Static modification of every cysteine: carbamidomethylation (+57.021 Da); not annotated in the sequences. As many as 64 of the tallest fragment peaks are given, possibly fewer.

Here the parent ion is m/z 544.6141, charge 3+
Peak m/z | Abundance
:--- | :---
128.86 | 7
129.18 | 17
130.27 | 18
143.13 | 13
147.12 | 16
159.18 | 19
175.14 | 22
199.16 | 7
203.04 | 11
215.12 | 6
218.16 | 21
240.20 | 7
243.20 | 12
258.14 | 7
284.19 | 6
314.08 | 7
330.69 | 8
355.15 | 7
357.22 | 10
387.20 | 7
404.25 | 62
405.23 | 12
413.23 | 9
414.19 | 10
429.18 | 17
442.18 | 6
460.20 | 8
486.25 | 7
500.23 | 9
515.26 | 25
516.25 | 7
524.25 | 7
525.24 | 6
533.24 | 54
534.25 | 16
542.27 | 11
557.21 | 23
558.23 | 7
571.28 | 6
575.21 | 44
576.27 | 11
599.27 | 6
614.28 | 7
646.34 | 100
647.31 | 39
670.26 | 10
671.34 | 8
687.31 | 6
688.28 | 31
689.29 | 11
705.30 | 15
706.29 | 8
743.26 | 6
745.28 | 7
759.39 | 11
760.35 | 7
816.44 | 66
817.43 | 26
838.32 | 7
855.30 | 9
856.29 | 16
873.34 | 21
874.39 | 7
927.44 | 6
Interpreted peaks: 129.18 (y1-H2O) | 147.12 (y1) | 159.18 (Imm-W) | 175.14 (a2) | 203.04 (b2) | 218.16 (y2) | 314.08 (b3-H2O) | 387.20 (y3-NH3) | 404.25 (y3) | 405.23 (y3 iso1) | 442.18 (b4-H2O) | 460.20 (b4) | 515.26 (y4-H2O) | 533.24 (y4) | 534.25 (y4 iso1) | 557.21 (b5-H2O) | 575.21 (b5) | 576.27 (b5 iso1) | 646.34 (y5) | 647.31 (y5 iso1) | 670.26 (b6-H2O) | 688.28 (b6) | 689.29 (b6 iso1) | 743.26 (b13^2+) | 759.39 (y6) | 760.35 (y6 iso1) | 816.44 (y7) | 817.43 (y7 iso1) | 873.34 (b8) | 874.39 (b8 iso1) | 927.44 (y8-NH3)
Leading candidate: DSEKDLQGIIEWAK
Estimated probability: 0.99
Other possibilities: none found
Elemental formula: C72H114N18O25
Calculated monoisotopic mass: 1630.8203 Da
Matched intensity: 71%
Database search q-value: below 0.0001
Protein: L-glutamate gamma-semialdehyde dehydrogenase (Tery_3446, Q10YY5)
Residues: 288-301
Protein's organism: Trichodesmium erythraeum
Precursor neutral mass: 1630.820 Da

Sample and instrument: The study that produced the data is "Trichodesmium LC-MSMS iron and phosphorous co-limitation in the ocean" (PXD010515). organism=Trichodesmium erythraeum IMS101. Experimental condition: strain: IMS101. Protease for the digest: trypsin. The spectra were recorded on Orbitrap Fusion. Fragment masses are of low resolution, good to about 0.5 m/z.